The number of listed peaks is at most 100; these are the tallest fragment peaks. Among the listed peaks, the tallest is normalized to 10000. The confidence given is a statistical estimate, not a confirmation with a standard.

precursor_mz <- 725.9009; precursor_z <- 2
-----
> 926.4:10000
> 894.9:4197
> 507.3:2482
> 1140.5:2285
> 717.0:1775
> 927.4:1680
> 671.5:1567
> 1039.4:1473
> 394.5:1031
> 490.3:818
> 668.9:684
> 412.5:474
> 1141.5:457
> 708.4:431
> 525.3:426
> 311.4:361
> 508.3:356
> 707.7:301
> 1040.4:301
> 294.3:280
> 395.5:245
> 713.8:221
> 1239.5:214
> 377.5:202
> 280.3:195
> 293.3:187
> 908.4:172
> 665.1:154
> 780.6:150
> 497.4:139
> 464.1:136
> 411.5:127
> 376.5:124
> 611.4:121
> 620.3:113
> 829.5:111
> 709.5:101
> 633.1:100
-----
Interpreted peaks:
* 926.4 = y8
* 1039.4 = y9
* 1140.5 = y10
* 1239.5 = y11
* 668.9 = y12++
* 525.3 = b5
* 507.3 = b5-H2O
* 717.0 = precursor-H2O++
* 927.4 = y8 13C
* 1040.4 = y9 13C
* 1141.5 = y10 13C
Putative peptide: NPVTIPTSSFIFK
Chance of being right: 99%
Lower-ranked matches: none
Modified residues: none; Monoisotopic mass: 1449.7868 Da; Mass error: +0.3 ppm; Bond coverage: 5 of 12; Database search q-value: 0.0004; Protein: Enoyl-[acyl-carrier-protein] reductase, mitochondrial (BEMITA_LOCUS1350, A0A9P0EWG7); Position in protein: 283-295

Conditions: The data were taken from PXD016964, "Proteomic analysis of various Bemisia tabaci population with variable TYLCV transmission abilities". The sample derives from Bemisia tabaci. Adults ground in liquid nitrogen, TCA-acetone precipitation, urea solubilisation, DTT reduction, MMTS blocking, trypsin digestion, SPE desalting; nanoLC C18 on LTQ Orbitrap Velos, top-10 DDA, triplicate injections with blanks. Conditions of this sample: material: whole adult insects; medium: cotton seedlings. Proteins were digested with trypsin. Acquisition was done on LTQ Orbitrap Velos. Fragment masses are of low resolution, good to about 0.5 m/z.